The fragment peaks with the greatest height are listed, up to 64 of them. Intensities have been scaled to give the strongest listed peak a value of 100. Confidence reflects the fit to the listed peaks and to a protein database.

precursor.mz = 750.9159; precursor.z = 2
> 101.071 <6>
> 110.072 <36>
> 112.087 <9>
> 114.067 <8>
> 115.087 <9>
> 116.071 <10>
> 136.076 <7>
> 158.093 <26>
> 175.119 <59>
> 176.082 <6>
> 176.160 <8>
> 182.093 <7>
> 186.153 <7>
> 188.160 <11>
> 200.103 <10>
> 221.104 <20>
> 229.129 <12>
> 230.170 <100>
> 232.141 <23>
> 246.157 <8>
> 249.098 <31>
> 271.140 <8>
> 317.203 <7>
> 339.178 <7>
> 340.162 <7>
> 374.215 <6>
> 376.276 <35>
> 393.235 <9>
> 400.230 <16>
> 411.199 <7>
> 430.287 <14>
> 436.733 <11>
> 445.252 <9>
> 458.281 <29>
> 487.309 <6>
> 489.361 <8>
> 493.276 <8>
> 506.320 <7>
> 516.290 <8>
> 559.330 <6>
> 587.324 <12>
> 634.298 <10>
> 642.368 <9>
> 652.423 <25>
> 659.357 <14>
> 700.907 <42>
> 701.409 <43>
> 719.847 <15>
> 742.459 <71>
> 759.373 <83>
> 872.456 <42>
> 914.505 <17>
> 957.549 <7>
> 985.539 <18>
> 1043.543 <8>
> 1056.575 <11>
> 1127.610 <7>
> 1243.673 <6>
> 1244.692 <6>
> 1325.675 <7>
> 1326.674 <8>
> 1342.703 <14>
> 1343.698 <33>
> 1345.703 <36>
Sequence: [TMT6plex]-K[Succinyl]EGDLLAAQAR
How sure: 0.90
Alternative assignments: none
Modifications: a TMT 6/10/11-plex tag on the N-terminus and succinylation on K1 | Chemical formula: C61[13C]4H110N17[15N]O22 | Matched intensity: 51% | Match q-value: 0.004 | Organism: Mus musculus | Observed mass: 1499.817 Da
Ions assigned: Q immonium (101.071); R-NH3 immonium (112.087); y1-NH3 (158.093); y1 (175.119); y2-NH3 (229.129); cleaved tag (230.170); y2 (246.157); int. AAQ (271.140); y3 (374.215); a1 (430.287); b5++ (436.733); y4 (445.252); b1 (458.281); b6++ (493.276); y5 (516.290); a2 (559.330); b2 (587.324); y7 (742.459); b4 (759.373); b5 (872.456); y9 (914.505); a6 (957.549); b6 (985.539); y10 (1043.543); b7 (1056.575); b8 (1127.610)

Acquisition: Sample organism: Mus musculus. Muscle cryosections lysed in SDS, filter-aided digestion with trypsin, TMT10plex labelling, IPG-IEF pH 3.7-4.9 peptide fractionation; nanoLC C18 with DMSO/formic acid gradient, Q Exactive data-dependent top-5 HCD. Recorded for this sample: strain: C57BL/6 background; material: tibialis anterior muscle; health: mixed: healthy and Duchenne muscular dystrophy models; multiplexed genotypes: wild type, mdx, mdx52 (3 mice each); fraction: IEF fraction 22. Digested with trypsin. The fragmentation method was HCD, and the measurements were made on Q Exactive.